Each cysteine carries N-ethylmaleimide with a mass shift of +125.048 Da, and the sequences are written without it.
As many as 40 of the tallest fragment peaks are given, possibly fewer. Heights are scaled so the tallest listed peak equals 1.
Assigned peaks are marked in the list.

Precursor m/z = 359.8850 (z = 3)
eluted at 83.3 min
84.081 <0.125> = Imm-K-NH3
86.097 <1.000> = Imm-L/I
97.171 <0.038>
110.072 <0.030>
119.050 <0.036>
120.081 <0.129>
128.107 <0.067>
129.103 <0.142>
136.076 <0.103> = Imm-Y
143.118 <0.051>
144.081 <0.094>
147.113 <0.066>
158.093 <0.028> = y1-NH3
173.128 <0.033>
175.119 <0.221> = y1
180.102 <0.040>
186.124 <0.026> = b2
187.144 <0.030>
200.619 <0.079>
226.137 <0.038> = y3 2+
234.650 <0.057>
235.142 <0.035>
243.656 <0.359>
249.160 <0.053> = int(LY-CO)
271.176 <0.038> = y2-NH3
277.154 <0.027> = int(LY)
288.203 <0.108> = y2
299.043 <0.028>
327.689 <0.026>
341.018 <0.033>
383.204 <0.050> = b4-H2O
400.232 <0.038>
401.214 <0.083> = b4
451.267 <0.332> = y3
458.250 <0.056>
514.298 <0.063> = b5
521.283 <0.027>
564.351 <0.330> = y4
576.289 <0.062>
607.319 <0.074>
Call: GKNTILYIR
Posterior probability: 0.99
PTMs: none
Molecular formula: C49H84N14O13
Share of listed intensity explained: 62%
Backbone bonds with an ion: 6 of 8
Observed mass: 1076.633 Da

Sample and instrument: The biological source of the sample is Drosophila melanogaster. Digestion of the proteins employed trypsin. Run on Q Exactive Plus, fragmented with HCD.